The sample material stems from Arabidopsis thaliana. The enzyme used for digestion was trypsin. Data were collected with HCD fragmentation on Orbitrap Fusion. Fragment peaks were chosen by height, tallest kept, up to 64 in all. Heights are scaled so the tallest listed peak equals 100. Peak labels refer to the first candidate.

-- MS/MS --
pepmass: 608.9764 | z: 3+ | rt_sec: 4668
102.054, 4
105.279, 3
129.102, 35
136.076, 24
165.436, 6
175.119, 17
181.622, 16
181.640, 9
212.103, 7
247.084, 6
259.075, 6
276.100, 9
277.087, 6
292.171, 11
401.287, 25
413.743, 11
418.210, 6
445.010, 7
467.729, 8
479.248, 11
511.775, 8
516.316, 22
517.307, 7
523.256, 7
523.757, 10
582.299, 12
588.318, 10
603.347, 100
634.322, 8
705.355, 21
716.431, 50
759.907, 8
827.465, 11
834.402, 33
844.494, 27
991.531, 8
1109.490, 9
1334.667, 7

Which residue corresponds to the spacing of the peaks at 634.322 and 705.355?
The gap is 71.033, which matches alanine (A), residue mass 71.037.

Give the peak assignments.
175.119 → y1 +R
401.287 → y3 +LL
516.316 → y4 +D
603.347 → y5 +S
716.431 → y6 +L
844.494 → y7 +Q
991.531 → y8 +M(ox)
634.322 → b6
705.355 → b7 +A
834.402 → b8 +E
1109.490 → b10 +M(ox)Q
827.465 → y7-NH3
413.743 → y7-H2O^2+
418.210 → b4-H2O
259.075 → internal-EM(ox)-H2O
276.100 → internal-M(ox)Q
277.087 → internal-EM(ox)
102.054 → imm(E)
136.076 → imm(Y)

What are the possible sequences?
{"SGYKPTAEM(ox)QLSDLLR": 0.99}

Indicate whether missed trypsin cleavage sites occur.
There are none.

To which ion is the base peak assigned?
m/z 603.347 = y5; the last 5 residues (SDLLR), charge 1+.

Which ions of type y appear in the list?
y1, y3, y4, y5, y6, y7 and y8.

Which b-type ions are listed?
b6, b7, b8 and b10.